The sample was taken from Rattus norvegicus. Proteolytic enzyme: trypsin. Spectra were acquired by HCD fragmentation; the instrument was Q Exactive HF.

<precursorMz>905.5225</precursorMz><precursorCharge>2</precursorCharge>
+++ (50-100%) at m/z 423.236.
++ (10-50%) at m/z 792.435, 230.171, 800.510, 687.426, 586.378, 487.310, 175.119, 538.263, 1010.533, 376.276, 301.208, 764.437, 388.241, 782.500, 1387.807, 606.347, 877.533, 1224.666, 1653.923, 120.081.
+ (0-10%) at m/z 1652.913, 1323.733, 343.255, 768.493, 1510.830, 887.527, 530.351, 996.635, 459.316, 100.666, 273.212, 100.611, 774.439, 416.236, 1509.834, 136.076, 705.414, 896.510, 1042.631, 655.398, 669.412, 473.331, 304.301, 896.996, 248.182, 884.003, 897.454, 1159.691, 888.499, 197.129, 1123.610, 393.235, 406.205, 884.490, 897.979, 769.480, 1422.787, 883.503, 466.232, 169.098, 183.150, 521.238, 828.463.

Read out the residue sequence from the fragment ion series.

Precursor neutral mass is 1809.030 Da (m/z 905.5225, charge state 2+).

y series, read from the C-terminus, starting from water plus a proton (19.018):
y1 175.119: +156.101 = R
y3 423.236: +248.117 = possibly F + T
y4 538.263: +115.027 = possibly D
y? 1010.533: +472.270 = possibly D + K(+229.16)
y? 1123.610: +113.077 = L/I
y? 1224.666: +101.056 = T
y? 1323.733: +99.067 = V
y? 1509.834: +186.101 = possibly S + V
From the final y ion to the whole peptide (MH+): 300.20 = A with the terminal +229.16

Stepping through the b ions from the N-terminus, beginning from a proton (1.007):
b1 301.208: +300.201 = A with the terminal +229.16
b2 388.241: +87.033 = S
b3 487.310: +99.069 = V
b4 586.378: +99.068 = V
b5 687.426: +101.048 = T
b6 800.510: +113.084 = L/I
b8 996.635: +196.125 = possibly P + V
b9 1159.691: +163.056 = Y
b11 1387.807: +228.116 = possibly D + L/I, or E + V
Remainder from the last b ion to MH+ minus water: 404.22 = an open gap

Given the precursor mass, the b ion at 1159.691 and the y ion at 538.263 break bonds that are 113.09 apart: L/I

What the steps support is (+229.16)-ASVVTL[gap 196.125]YL[gap 115.027][gap 248.117]R; they leave the rest open. Read L as L or I.

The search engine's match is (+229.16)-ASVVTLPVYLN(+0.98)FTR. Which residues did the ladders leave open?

196.125 Da is PV, whose residues add up to 196.121.
115.027 Da is N(+0.98), whose residues add up to 115.027.
248.117 Da is FT, whose residues add up to 248.116.
Its calculated mass is 1809.024 Da, and the precursor gives 1809.030.

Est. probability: 99%
Peak assignments: immonium F 120.081, immonium Y 136.076, y1 175.119, int(PV) 197.129, tag ion 230.171, a1 273.212, b1 301.208, b2 388.241, y3-NH3 406.205, y3 423.236, a3 459.316, b3 487.310, y4-NH3 521.238, y4 538.263, b4 586.378, b5-H2O 669.412, b5 687.426, b6-H2O 782.500, b6 800.510, p-H2O++ 896.510, b8 996.635, y8 1010.533, y9 1123.610, b9 1159.691, y10 1224.666, y11 1323.733, b11 1387.807, y13 1509.834, y13 iso1 1510.830